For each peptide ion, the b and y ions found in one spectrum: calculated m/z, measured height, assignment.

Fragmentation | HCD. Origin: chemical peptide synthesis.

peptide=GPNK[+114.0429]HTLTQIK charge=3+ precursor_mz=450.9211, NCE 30
- picco 147.113: 100 y1
- picco 155.081: 41 b2
- picco 260.197: 37 y2
- picco 269.124: 9 b3
- picco 324.664: 12 b5^2
- picco 375.188: 12 b6^2
- picco 388.255: 12 y3
- picco 420.751: 28 y7^2
- picco 482.254: 22 b8^2
- picco 489.303: 72 y4
- picco 541.819: 44 y8^2
- picco 546.283: 37 b9^2
- picco 598.841: 53 y9^2
- picco 602.387: 62 y5
- picco 647.367: 50 y10^2
- picco 703.435: 81 y6
- picco 840.494: 44 y7

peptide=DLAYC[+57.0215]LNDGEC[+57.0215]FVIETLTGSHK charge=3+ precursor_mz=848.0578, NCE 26
- picco 229.118: 52 b2
- picco 300.155: 55 b3
- picco 463.219: 5 b4
- picco 529.273: 6 y5
- picco 743.405: 17 y7
- picco 789.385: 13 y14^2
- picco 846.898: 8 y15^2
- picco 872.447: 22 y8
- picco 903.920: 45 y16^2
- picco 960.462: 46 y17^2
- picco 985.531: 35 y9
- picco 1040.477: 100 y18^2
- picco 1084.600: 7 y10
- picco 1122.009: 68 y19^2
- picco 1157.528: 28 y20^2
- picco 1391.699: 7 y12
- picco 1692.790: 5 y15

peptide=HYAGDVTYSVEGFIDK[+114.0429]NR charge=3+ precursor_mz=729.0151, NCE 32
- picco 175.119: 14 y1
- picco 289.162: 8 y2
- picco 301.130: 18 b2
- picco 372.669: 9 b7^2
- picco 454.201: 5 b8^2
- picco 482.254: 4 y7^2
- picco 497.717: 7 b9^2
- picco 531.300: 31 y3
- picco 544.215: 18 b5
- picco 596.309: 5 y9^2
- picco 643.283: 41 b6
- picco 646.327: 72 y4
- picco 744.331: 47 b7
- picco 759.411: 54 y5
- picco 906.479: 28 y6
- picco 907.394: 13 b8
- picco 963.501: 100 y7
- picco 994.427: 22 b9
- picco 1092.543: 73 y8
- picco 1191.612: 16 y9
- picco 1278.644: 15 y10

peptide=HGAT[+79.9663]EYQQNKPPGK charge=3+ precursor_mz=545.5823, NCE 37
- picco 147.113: 7 y1
- picco 195.088: 13 b2
- picco 204.134: 10 y2
- picco 266.125: 9 b3
- picco 301.187: 27 y3
- picco 398.240: 100 y4
- picco 447.139: 2 b4
- picco 526.335: 10 y5
- picco 576.181: 14 b5
- picco 640.378: 9 y6
- picco 739.245: 9 b6
- picco 768.436: 8 y7
- picco 867.303: 3 b7
- picco 896.495: 1 y8

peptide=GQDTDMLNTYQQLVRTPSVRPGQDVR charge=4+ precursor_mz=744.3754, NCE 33
- picco 175.119: 10 y1
- picco 186.087: 14 b2
- picco 274.187: 100 y2
- picco 301.114: 5 b3
- picco 402.162: 2 b4
- picco 555.804: 1 y10^2
- picco 667.033: 2 y17^3
- picco 671.347: 4 y6
- picco 700.715: 3 y18^3
- picco 738.729: 11 y19^3
- picco 776.424: 9 y20^3
- picco 820.104: 7 y21^3
- picco 858.447: 5 y22^3
- picco 892.129: 5 y23^3
- picco 930.471: 6 y24^3
- picco 1107.591: 1 y19^2
- picco 1201.100: 5 b21^2

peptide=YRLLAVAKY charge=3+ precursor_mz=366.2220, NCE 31
- picco 160.589: 2 b2^2
- picco 182.081: 11 y1
- picco 217.132: 2 b3^2
- picco 240.644: 5 y4^2
- picco 273.674: 2 b4^2
- picco 309.192: 1 b5^2
- picco 310.176: 72 y2
- picco 320.172: 98 b2
- picco 381.213: 66 y3
- picco 433.256: 100 b3
- picco 467.298: 2 y8^2
- picco 480.282: 25 y4
- picco 546.340: 69 b4
- picco 551.319: 20 y5
- picco 617.377: 59 b5
- picco 716.445: 1 b6

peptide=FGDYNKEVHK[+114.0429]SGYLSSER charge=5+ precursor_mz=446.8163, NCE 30
- picco 175.119: 19 y1
- picco 196.100: 2 y3^2
- picco 205.097: 7 b2
- picco 239.616: 4 y4^2
- picco 304.162: 15 y2
- picco 320.124: 8 b3
- picco 391.194: 58 y3
- picco 473.893: 1 b11^3
- picco 478.226: 100 y4
- picco 545.751: 2 b9^2
- picco 591.310: 8 y5
- picco 666.820: 1 b10^2
- picco 710.336: 3 b11^2
- picco 738.847: 4 b12^2
- picco 820.379: 2 b13^2
- picco 854.368: 3 b7
- picco 953.436: 2 b8
- picco 1090.495: 1 b9